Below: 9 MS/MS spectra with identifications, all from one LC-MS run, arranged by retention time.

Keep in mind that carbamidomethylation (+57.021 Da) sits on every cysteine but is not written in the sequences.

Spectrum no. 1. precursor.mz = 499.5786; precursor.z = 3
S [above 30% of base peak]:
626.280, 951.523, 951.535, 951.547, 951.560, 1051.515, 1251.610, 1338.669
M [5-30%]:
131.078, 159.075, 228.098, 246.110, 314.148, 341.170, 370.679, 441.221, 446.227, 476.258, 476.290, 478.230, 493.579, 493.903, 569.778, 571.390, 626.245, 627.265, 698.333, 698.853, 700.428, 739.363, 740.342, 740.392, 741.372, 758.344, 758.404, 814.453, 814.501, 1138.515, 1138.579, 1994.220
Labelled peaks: 131.078 -> a2 | 159.075 -> b2 | 228.098 -> b3-18 | 246.110 -> b3 | 341.170 -> b4-18 | 446.227 -> b5 | 493.579 -> precursor-18^3+ | 493.903 -> precursor-17^3+ | 569.778 -> y10^2+ | 626.280 -> y5 | 698.333 -> y13^2+ | 739.363 -> y6 | 740.342 -> b8-18 | 758.344 -> b8 | 1051.515 -> y9 | 1138.515 -> y10 | 1251.610 -> y11 | 1338.669 -> y12
Possible peptides:
1) TGSLSPSQLPGCHR (confidence 0.99)
Calculated mass: 1495.7202 Da; Precursor mass error: -4.1 ppm

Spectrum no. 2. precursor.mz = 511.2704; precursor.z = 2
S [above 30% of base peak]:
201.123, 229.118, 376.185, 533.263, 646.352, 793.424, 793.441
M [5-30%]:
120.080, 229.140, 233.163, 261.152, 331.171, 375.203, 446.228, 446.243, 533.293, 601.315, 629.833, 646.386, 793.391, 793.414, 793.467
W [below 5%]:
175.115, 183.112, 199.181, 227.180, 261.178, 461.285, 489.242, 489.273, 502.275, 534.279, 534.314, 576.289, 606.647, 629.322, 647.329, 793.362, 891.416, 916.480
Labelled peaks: 120.080 -> immonium F | 175.115 -> y1 | 201.123 -> a2 | 229.118 -> b2 | 375.203 -> y3 | 376.185 -> b3 | 446.243 -> y4 | 489.273 -> b4 | 502.275 -> precursor-18^2+ | 533.263 -> y5 | 576.289 -> b5 | 629.322 -> b6-18 | 646.352 -> y6 | 647.329 -> b6 | 793.424 -> y7
Possible peptides:
1) DIFISAAER (confidence 0.99)
Calculated mass: 1020.5240 Da; Precursor mass error: +2.2 ppm

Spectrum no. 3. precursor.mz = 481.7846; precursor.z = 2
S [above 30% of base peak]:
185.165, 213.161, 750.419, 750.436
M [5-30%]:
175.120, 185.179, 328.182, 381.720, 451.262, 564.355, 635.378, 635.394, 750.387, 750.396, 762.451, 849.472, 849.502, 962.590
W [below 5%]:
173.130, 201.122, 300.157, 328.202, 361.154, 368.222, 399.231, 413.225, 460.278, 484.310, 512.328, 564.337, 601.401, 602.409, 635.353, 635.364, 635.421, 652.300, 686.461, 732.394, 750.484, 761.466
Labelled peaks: 175.120 -> y1 | 185.165 -> a2 | 213.161 -> b2 | 300.157 -> internal DAL | 328.182 -> b3 | 399.231 -> b4 | 451.262 -> y3 | 564.355 -> y4 | 635.394 -> y5 | 732.394 -> y6-18 | 750.419 -> y6 | 849.472 -> y7
Possible peptides:
1) LVDALYLR (confidence 0.99)
Calculated mass: 961.5597 Da; Precursor mass error: -5.2 ppm

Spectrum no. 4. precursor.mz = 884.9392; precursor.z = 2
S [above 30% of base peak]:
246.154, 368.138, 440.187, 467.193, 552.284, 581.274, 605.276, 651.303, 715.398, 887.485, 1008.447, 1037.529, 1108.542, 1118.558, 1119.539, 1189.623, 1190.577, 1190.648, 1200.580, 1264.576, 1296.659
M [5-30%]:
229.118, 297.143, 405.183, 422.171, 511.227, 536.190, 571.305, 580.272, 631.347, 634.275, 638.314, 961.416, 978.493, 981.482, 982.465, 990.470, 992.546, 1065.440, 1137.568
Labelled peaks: 246.154 -> y2 | 467.193 -> b4 | 552.284 -> a5 | 580.272 -> b5 | 651.303 -> b6 | 887.485 -> y9 | 981.482 -> b9 | 1118.558 -> y11 | 1189.623 -> y12
Possible peptides:
1) VDDHIACAVSGLVADAR (confidence 0.90)
Calculated mass: 1767.8574 Da; Precursor mass error: +3.7 ppm

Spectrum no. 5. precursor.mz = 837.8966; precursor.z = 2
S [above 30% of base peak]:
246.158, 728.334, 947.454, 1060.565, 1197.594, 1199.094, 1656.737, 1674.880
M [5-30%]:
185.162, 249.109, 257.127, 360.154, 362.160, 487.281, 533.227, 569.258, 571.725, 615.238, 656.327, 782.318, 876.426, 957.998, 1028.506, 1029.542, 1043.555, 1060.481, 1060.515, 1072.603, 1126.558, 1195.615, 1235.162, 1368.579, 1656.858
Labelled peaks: 246.158 -> y2 | 615.238 -> b5 | 656.327 -> y11^2+ | 728.334 -> b6 | 782.318 -> b7-17 | 876.426 -> y7 | 947.454 -> y8 | 1060.565 -> y9 | 1197.594 -> y10
Possible peptides:
1) DTFNHLASWLEDAR (confidence 0.90)
Calculated mass: 1673.7798 Da; Precursor mass error: -0.7 ppm

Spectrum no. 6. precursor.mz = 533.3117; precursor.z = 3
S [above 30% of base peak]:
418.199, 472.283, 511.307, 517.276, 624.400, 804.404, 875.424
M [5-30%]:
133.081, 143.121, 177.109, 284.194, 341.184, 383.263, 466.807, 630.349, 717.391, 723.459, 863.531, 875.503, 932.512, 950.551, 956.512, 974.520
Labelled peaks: 143.121 -> a2 | 284.194 -> b3 | 383.263 -> b4 | 418.199 -> y3 | 511.307 -> b5 | 517.276 -> y4 | 624.400 -> b6 | 630.349 -> y5 | 717.391 -> y6 | 723.459 -> b7 | 804.404 -> y7 | 863.531 -> b9-18 | 875.424 -> y8 | 950.551 -> b10-18 | 956.512 -> y9-18 | 974.520 -> y9
Possible peptides:
1) VALVQIVASSLVNER (confidence 0.99)
Calculated mass: 1596.9199 Da; Precursor mass error: -4.1 ppm

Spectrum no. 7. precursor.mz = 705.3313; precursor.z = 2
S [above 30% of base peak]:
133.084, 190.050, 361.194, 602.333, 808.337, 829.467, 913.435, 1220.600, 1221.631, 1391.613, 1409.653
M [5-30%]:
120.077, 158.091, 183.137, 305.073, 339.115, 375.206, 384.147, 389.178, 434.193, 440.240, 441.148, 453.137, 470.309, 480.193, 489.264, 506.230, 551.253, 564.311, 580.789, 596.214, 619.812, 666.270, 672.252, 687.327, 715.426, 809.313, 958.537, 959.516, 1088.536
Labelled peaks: 158.091 -> y1-17 | 190.050 -> b1 | 305.073 -> b2 | 361.194 -> y2 | 489.264 -> y3 | 602.333 -> y4 | 715.426 -> y5 | 808.337 -> b6 | 829.467 -> y6 | 958.537 -> y7 | 1088.536 -> y8-17 | 1220.600 -> y9 | 1409.653 -> precursor
Possible peptides:
1) [Acetyl]-M[Oxidation]DFENLIQWR (confidence 0.99)
Calculated mass: 1408.6445 Da; Precursor mass error: +2.5 ppm

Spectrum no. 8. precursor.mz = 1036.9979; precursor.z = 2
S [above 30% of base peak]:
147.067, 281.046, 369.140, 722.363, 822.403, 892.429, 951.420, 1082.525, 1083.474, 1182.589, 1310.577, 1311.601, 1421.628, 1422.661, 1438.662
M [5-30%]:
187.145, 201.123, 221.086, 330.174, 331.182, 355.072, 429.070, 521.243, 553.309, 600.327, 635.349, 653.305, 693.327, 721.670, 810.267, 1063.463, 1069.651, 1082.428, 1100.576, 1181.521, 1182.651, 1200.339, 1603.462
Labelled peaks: 201.123 -> b2 | 330.174 -> b3-18 | 521.243 -> y4 | 635.349 -> b6 | 822.403 -> y7 | 892.429 -> b8 | 951.420 -> y8 | 1082.525 -> y9 | 1181.521 -> y10 | 1310.577 -> y11 | 1311.601 -> y11 13C | 1421.628 -> b13-18 | 1422.661 -> b13-17 | 1438.662 -> y12
Possible peptides:
1) VTFSSLQEVMETSLNMEK (confidence 0.90)
Calculated mass: 2071.9806 Da; Precursor mass error: +0.3 ppm

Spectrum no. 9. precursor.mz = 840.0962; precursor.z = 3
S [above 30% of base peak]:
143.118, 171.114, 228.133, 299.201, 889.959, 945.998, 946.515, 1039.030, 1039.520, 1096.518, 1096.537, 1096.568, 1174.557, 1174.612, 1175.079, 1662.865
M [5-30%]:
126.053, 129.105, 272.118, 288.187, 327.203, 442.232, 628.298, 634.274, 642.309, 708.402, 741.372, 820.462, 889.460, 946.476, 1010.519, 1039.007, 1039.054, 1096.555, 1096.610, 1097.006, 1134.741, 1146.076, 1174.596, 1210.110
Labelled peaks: 143.118 -> a2 | 171.114 -> b2 | 228.133 -> b3 | 327.203 -> b4 | 442.232 -> b5 | 628.298 -> b7 | 741.372 -> b8 | 820.462 -> y7 | 889.460 -> y15^2+ | 889.959 -> y15^2+ 13C | 945.998 -> y16^2+ | 946.515 -> y16^2+ 13C | 1010.519 -> y17^2+ | 1039.030 -> y18^2+ | 1039.520 -> b20-18^2+ | 1096.537 -> y19^2+ | 1146.076 -> y20^2+ | 1174.596 -> y21^2+ | 1175.079 -> y21^2+ 13C | 1210.110 -> y22^2+ | 1662.865 -> y14
Possible peptides:
1) VAGVDGEIDSEELRDILNVAFTR (confidence 0.90)
Calculated mass: 2517.2711 Da; Precursor mass error: -1.7 ppm

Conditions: Source organism: Opisthorchis viverrini. The study characterises the proteome of purified 120k extracellular vesicles secreted by adult Opisthorchis viverrini liver flukes. The vesicles were split by sequential extraction into surface peptides released by trypsin shaving, intravesicular cargo proteins and membrane proteins. Cargo and membrane proteins were each run on a gel and cut into five slices. Vesicles from adult fluke culture medium purified by ultracentrifugation and an iodixanol gradient; trypsin shaving, sonication cargo release, Triton/SDS membrane solubilisation; in-gel digestion (5 slices); Eksigent nanoLC C18, TripleTOF 6600, positive mode, information-dependent acquisition. The sample: material: 120k extracellular vesicles from adult worm excretory/secretory products; medium: RPMI 1640 with 1% glucose; extract: intravesicular cargo proteins (sonication release); fraction: gel slice 5. The peptides come from proteins digested with trypsin. Acquisition was done on TripleTOF 6600.